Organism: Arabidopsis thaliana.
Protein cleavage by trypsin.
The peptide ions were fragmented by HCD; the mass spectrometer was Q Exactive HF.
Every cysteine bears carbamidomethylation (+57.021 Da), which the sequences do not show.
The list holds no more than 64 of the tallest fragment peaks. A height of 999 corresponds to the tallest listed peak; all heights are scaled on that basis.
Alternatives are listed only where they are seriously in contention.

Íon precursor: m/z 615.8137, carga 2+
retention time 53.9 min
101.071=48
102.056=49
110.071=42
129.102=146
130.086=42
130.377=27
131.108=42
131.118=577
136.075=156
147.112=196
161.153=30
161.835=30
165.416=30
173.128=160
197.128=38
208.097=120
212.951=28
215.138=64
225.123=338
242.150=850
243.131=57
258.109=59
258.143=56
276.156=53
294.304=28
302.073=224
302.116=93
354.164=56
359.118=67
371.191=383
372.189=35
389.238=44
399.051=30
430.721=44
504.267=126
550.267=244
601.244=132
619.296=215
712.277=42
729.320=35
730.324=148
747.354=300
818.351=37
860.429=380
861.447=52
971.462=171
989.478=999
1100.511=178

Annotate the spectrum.
147.112	y(1)
276.156	y(2)
389.238	y(3)
504.267	y(4)
619.296	y(5)
747.354	y(6)
860.429	y(7)
430.721	y(7)++
989.478	y(8)
242.150	b(2)
371.191	b(3)
129.102	y(1)-H2O
130.086	y(1)-NH3
258.143	y(2)-H2O
730.324	y(6)-NH3
971.462	y(8)-H2O
1100.511	y(9)-NH3
550.267	y(9)-H2O++
225.123	b(2)-NH3
354.164	b(3)-NH3
258.109	internal-QE
359.118	internal-QDD
101.071	imm Q
102.056	imm E

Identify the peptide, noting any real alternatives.
LQEIQDDLEK (confident, 99%)